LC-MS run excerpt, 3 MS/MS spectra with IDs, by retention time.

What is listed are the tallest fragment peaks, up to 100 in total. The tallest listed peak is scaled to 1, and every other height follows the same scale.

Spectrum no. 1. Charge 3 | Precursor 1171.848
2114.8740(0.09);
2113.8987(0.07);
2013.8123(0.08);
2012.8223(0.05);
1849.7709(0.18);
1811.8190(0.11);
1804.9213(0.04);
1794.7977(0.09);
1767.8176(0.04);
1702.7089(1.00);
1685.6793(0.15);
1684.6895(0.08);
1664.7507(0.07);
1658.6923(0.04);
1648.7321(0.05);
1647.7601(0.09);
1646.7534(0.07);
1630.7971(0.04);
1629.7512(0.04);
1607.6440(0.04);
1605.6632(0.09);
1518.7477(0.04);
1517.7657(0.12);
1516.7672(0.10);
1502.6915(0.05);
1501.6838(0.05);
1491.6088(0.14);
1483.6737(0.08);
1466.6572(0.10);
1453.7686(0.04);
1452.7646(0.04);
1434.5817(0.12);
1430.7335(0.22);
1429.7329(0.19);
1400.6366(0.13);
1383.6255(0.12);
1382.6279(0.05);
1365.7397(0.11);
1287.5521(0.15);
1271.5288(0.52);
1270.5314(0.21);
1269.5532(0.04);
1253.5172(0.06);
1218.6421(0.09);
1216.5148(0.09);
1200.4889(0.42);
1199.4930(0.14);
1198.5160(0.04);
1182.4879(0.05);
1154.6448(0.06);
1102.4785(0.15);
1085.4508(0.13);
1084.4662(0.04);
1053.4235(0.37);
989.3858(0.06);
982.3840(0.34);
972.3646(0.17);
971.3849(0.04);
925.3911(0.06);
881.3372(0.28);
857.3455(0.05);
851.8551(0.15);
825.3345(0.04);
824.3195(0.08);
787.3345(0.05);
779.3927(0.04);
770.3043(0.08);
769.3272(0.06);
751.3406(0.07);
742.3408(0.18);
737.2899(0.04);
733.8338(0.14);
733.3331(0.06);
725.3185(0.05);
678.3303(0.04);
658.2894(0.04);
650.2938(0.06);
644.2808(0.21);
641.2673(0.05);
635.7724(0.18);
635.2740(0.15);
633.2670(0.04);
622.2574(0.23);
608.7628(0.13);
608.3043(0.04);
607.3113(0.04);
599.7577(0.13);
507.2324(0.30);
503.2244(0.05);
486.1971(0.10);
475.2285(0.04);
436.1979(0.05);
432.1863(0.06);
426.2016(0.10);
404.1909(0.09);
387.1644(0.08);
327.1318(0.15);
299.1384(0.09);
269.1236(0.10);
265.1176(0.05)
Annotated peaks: y3 +TC(+57.02)R 436.1979 | y4 +A 507.2324 | y5 +D 622.2574 | y6 +D 737.2899 | y7 +S 824.3195 | y8 +G 881.3372 | y9 +T 982.3840 | y10 +A 1053.4235 | y11 +F 1200.4889 | y12 +A 1271.5288 | y13 +Y 1434.5817 | y14 +G 1491.6088 | y15 +N 1605.6632 | y16 +P 1702.7089 | y16++ 851.8551 | y17 +F 1849.7709 | y17++ 925.3911 | y18 +Y 2012.8223 | y19 +T 2113.8987 | b6 658.2894 | b7 +E 787.3345 | b9 +SD 989.3858 | b10 +I 1102.4785 | b11 +N 1216.5148 | b11++ 608.7628 | b12 +A 1287.5521 | b12++ 644.2808 | b13 +I 1400.6366 | b14 +T 1501.6838 | b14++ 751.3406 | b15 +Y 1664.7507 | b16 +F 1811.8190 | y11-H2O 1182.4879 | y12-H2O 1253.5172 | y16-H2O 1684.6895 | y16-NH3 1685.6793 | b5-H2O 503.2244 | b6-NH3 641.2673 | b7-H2O 769.3272 | b7-NH3 770.3043 | b8-NH3 857.3455 | b9-H2O 971.3849 | b9-NH3 972.3646 | b9-H2O++ 486.1971 | b10-H2O 1084.4662 | b10-NH3 1085.4508 | b11-H2O 1198.5160 | b11-NH3 1199.4930 | b11-H2O++ 599.7577 | b12-H2O 1269.5532 | b12-NH3 1270.5314 | b12-H2O++ 635.2740 | b12-NH3++ 635.7724 | b13-H2O 1382.6279 | b13-NH3 1383.6255 | b14-H2O 1483.6737 | b14-H2O++ 742.3408 | b15-H2O 1646.7534 | b16-NH3 1794.7977 | int. TY 265.1176 | int. PNG 269.1236 | int. PNGY 432.1863 | int. PNGYAF 650.2938 | b14 iso1 1502.6915 | b15-H2O iso1 1647.7601 | y18 iso1 2013.8123
Peptide: QTFSGHESDINAITYFPNGYAFATGSDDATC(+57.02)R
Conf.: almost certain
Chemical formula: C152H217N41O54S
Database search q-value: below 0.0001
Protein's organism: Mytilus edulis
Measured neutral mass: 3512.522 Da

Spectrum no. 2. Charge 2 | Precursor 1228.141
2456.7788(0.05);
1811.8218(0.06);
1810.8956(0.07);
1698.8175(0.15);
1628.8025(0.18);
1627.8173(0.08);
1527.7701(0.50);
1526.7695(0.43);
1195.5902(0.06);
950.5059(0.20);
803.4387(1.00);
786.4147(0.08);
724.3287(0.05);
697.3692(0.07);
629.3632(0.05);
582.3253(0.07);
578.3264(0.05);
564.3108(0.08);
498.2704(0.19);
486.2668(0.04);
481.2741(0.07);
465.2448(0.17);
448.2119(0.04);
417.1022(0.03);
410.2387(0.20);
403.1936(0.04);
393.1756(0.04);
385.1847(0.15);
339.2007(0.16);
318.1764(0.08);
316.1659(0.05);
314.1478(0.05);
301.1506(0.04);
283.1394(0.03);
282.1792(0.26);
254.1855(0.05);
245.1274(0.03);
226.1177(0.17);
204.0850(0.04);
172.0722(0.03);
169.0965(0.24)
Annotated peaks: y3 +NGK 318.1764 | y4 +F 465.2448 | y5 +I 578.3264 | y7 +PQ 803.4387 | y8 +F 950.5059 | y14 1526.7695 | y15 +T 1627.8173 | b6 629.3632 | y3-NH3 301.1506 | y4-NH3 448.2119 | y7-NH3 786.4147 | b5-H2O 498.2704 | int. PA 169.0965 | int. NG 172.0722 | int. PQ 226.1177 | int. FP 245.1274 | int. PAI 282.1792 | int. FPA 316.1659 | int. PQI 339.2007 | int. FSSA 393.1756 | int. SFPA 403.1936 | int. PAIQ 410.2387 | int. PAIQA 481.2741 | int. FPQI 486.2668 | int. PAIQAT 582.3253 | y14 iso1 1527.7701
Peptide: ISFPAIQATPSFSSAFPQIFNGK
Conf.: highly likely
Chemical formula: C116H171N27O32
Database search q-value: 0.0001
Measured neutral mass: 2454.267 Da

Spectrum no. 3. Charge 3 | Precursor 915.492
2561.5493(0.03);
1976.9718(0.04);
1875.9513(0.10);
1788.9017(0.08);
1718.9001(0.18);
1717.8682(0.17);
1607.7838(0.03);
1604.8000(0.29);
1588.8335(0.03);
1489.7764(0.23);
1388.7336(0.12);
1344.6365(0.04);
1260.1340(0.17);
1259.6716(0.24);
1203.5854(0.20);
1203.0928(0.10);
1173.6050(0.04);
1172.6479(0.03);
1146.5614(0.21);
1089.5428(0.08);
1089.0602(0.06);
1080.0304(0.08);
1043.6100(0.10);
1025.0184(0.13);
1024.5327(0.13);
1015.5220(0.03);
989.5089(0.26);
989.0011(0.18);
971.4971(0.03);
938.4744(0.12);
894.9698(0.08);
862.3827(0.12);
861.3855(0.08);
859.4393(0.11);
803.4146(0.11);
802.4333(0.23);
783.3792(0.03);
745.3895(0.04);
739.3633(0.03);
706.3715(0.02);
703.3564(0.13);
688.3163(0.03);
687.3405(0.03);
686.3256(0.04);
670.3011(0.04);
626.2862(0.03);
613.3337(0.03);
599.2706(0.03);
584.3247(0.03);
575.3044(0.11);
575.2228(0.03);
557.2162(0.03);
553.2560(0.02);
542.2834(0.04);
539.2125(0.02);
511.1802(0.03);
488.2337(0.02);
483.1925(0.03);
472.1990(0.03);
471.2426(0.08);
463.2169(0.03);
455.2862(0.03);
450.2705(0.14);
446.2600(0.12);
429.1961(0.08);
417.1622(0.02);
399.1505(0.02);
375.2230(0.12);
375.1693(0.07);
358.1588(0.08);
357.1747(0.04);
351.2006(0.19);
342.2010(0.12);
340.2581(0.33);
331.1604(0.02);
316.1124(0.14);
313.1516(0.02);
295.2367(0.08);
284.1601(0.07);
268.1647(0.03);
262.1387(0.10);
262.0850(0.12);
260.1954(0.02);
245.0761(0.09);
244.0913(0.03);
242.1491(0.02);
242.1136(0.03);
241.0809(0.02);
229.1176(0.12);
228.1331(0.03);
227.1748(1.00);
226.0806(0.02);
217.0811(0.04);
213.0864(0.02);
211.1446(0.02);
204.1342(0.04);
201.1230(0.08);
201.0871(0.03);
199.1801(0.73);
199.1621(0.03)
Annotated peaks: y2 +DK 262.1387 | y3 +L 375.2230 | y4 +A 446.2600 | y5 +E 575.3044 | y6 +Q 703.3564 | y7 +V 802.4333 | y9 +KI 1043.6100 | y10 +E 1172.6479 | y11 +S 1259.6716 | y12 +E 1388.7336 | y13 +T 1489.7764 | y13++ 745.3895 | y14 +D 1604.8000 | y15 +L 1717.8682 | y15++ 859.4393 | y16 +A 1788.9017 | y16++ 894.9698 | y17 +S 1875.9513 | y17++ 938.4744 | y18 +T 1976.9718 | y18++ 989.0011 | y19++ +A 1024.5327 | y20++ +E 1089.0602 | y21++ +D 1146.5614 | y22++ +L 1203.0928 | b2 +IL 227.1748 | b3 +L 340.2581 | y6-NH3 686.3256 | y19-H2O++ 1015.5220 | y20-H2O++ 1080.0304 | a2 199.1801 | int. EA 201.0871 | int. LD-CO 201.1230 | int. DT 217.0811 | int. VQ 228.1331 | int. LD 229.1176 | int. DE 245.0761 | int. DEA 316.1124 | int. ATSA 331.1604 | int. LLD 342.2010 | int. VQE 357.1747 | int. LDE 358.1588 | int. DEAT 417.1622 | int. LDEA 429.1961 | int. LLLD 455.2862 | int. LLDE 471.2426 | y18++ iso1 989.5089 | y22++ iso1 1203.5854
Peptide: ILLLDEATSALDTESEKIVQEALDK
Conf.: highly likely
Chemical formula: C119H202N28O45
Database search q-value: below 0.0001
Measured neutral mass: 2743.454 Da

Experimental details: Biological source: Mytilus edulis. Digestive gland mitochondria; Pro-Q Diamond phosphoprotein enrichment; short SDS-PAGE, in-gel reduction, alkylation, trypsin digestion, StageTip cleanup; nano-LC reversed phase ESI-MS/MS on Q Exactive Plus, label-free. Sample conditions: material: digestive gland mitochondria; extract: phosphoprotein enrichment; treatment: hypoxia-reoxygenation (10 min anoxia, 15 min reoxygenation). Proteins were proteolysed with trypsin.